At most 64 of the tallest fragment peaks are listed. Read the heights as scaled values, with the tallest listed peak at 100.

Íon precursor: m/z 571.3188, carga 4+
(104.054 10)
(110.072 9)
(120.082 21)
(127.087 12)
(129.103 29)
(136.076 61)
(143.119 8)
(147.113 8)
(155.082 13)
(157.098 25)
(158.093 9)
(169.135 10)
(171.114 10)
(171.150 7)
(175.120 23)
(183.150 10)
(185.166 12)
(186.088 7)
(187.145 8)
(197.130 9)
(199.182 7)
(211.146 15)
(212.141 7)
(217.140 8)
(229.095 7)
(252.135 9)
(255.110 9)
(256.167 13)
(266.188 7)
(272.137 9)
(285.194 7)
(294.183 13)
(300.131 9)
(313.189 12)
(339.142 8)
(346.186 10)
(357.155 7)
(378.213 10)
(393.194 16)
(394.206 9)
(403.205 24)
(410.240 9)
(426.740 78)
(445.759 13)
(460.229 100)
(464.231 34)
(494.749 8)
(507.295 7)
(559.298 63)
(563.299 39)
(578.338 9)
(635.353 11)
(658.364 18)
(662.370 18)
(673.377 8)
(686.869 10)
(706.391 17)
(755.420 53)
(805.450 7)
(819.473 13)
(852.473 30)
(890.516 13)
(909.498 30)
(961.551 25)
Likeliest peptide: GVVGPGPAAIAALGGGGAGPPVVGGGGGR
Match confidence: firm
Cleavages seen: 18 of 28
Protein: Oxysterol-binding protein 1 (OSBP, P22059)
Location: 8-36
Taxon: Homo sapiens
Marked peaks: 127.087 -> int. GP-CO | 129.103 -> a2 | 143.119 -> int. LG-CO | 155.082 -> int. GP | 157.098 -> b2 | 158.093 -> y1-NH3 | 169.135 -> int. PV-CO | 171.114 -> int. LG | 175.120 -> y1 | 186.088 -> int. GGA | 197.130 -> int. PV | 229.095 -> int. GGGG | 252.135 -> int. PGP | 256.167 -> b3 | 272.137 -> y3-NH3 | 285.194 -> a4 | 294.183 -> int. PPV | 313.189 -> b4 | 346.186 -> y4 | 378.213 -> y9^2 | 403.205 -> y5 | 410.240 -> b5 | 426.740 -> y10^2 | 460.229 -> y6 | 507.295 -> int. PGPAAI | 559.298 -> y7 | 635.353 -> b8 | 658.364 -> y8 | 706.391 -> b9 | 755.420 -> y9 | 819.473 -> b10 | 852.473 -> y10 | 890.516 -> b11 | 909.498 -> y11 | 961.551 -> b12

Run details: Taxon: Homo sapiens. Sample details: method: Q Exactive, LC-MS/MS. Digestion: trypsin. Fragmented using HCD.